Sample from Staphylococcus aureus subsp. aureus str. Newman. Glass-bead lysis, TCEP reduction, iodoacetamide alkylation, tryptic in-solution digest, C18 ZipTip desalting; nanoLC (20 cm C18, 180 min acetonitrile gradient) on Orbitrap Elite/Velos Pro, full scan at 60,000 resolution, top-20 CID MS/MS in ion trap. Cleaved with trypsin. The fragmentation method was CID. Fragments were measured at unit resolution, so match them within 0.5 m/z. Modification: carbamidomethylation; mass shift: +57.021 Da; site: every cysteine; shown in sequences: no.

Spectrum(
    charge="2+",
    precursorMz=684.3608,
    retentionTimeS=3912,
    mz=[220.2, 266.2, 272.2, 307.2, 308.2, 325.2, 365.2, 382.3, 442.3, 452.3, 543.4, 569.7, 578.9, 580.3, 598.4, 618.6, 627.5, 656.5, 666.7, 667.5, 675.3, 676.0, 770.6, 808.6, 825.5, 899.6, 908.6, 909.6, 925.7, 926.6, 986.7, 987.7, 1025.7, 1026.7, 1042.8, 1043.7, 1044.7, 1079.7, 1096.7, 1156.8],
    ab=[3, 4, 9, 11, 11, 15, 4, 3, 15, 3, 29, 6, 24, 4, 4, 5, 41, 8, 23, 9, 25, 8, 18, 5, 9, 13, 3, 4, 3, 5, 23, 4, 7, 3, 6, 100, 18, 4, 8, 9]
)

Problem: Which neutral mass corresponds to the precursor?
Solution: The neutral mass is 1366.707 Da, from (m/z − 1.00728) × 2.

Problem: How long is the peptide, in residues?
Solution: 13 residues long.

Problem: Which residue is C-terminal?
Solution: Arginine, R.

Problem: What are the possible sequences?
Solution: NPIGSENITGISR(+10)
Probability correct: 99%

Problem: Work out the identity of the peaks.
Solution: 272.2 [y2] | 307.2 [b3-H2O] | 308.2 [b3-NH3] | 325.2 [b3] | 365.2 [b4-NH3] | 382.3 [b4] | 442.3 [y4] | 452.3 [b5-NH3] | 543.4 [y5] | 578.9 [y11(2+)] | 580.3 [b6-H2O] | 598.4 [b6] | 618.6 [y12-H2O(2+)] | 627.5 [y12(2+)] | 656.5 [y6] | 675.3 [precursor-H2O(2+)] | 770.6 [y7] | 808.6 [b8-NH3] | 825.5 [b8] | 899.6 [y8] | 908.6 [b9-H2O] | 909.6 [b9-NH3] | 926.6 [b9] | 986.7 [y9] | 987.7 [y9 M+1] | 1025.7 [y10-H2O] | 1043.7 [y10] | 1044.7 [y10 M+1] | 1079.7 [b11-NH3] | 1096.7 [b11] | 1156.8 [y11]

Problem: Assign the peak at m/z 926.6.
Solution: The ion at m/z 926.6 is b9, corresponding to the first 9 residues (NPIGSENIT), charge 1+.

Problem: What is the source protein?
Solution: Adenylosuccinate lyase (purB, Q99SX9), residues 270 to 282.

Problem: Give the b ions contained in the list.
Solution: b3, b4, b6, b8, b9 and b11.

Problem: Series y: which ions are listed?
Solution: y2, y4, y5, y6, y7, y8, y9, y10, y11 and y12.